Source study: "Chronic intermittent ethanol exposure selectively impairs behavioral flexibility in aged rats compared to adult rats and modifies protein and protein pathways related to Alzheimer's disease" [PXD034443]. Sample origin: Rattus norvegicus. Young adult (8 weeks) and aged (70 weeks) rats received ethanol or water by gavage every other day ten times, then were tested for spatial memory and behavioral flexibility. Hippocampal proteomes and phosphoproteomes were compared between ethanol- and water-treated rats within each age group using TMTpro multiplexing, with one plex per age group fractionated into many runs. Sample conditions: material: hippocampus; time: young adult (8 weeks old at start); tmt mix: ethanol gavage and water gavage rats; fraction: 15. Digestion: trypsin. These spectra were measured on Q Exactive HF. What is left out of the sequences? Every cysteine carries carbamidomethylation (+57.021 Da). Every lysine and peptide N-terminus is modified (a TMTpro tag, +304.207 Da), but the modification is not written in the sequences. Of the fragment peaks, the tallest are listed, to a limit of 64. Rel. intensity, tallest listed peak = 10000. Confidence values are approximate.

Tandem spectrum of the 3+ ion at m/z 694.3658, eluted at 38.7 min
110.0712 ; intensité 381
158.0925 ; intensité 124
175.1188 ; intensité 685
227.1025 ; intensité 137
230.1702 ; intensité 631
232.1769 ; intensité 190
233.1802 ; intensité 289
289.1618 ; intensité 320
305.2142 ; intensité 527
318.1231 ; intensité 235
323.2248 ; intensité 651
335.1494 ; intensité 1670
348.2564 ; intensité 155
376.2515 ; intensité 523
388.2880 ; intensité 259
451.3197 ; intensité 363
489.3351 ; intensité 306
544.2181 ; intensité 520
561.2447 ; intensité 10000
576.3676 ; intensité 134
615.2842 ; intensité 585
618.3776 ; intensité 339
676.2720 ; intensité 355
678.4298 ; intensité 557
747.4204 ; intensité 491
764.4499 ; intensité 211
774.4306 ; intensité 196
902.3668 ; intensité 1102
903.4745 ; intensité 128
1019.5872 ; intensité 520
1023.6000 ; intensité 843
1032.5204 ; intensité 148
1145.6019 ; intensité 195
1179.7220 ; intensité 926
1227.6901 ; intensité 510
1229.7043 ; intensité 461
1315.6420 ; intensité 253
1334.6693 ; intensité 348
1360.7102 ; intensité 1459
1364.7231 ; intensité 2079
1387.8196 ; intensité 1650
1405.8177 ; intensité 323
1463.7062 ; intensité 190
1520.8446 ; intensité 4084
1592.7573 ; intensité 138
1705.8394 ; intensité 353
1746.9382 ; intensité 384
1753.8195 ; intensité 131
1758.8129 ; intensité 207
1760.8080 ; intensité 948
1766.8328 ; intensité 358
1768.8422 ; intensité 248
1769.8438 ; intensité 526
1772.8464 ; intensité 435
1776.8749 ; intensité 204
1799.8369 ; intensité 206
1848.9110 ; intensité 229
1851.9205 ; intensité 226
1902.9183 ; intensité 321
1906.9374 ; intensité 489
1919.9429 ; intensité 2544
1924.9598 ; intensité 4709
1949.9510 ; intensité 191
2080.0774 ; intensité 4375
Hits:
  ALEEKPEDPECR: 0.99
Modifications: only the fixed ones | Formula: C76[13C]14H147N19[15N]4O30S | Calculated monoisotopic mass: 2080.0756 Da | Bond coverage: 9 of 11 | Organism: Rattus norvegicus | Measured neutral mass: 2080.076 Da
Peak labels: 175.1188 = y1+, 335.1494 = y2+, 561.2447 = y4+, 676.2720 = y5+, 902.3668 = y7+, 1334.6693 = y8+, 1463.7062 = y9+, 1592.7573 = y10+, 1705.8394 = y11+, 376.2515 = b1+, 489.3351 = b2+, 618.3776 = b3+, 747.4204 = b4+, 1179.7220 = b5+, 1405.8177 = b7+, 1520.8446 = b8+, 1746.9382 = b10+, 158.0925 = y1-NH3+, 318.1231 = y2-NH3+, 544.2181 = y4-NH3+, 348.2564 = a1+, 227.1025 = internal-PE, 774.4306 = internal-KPED, 305.2142 = cleaved tag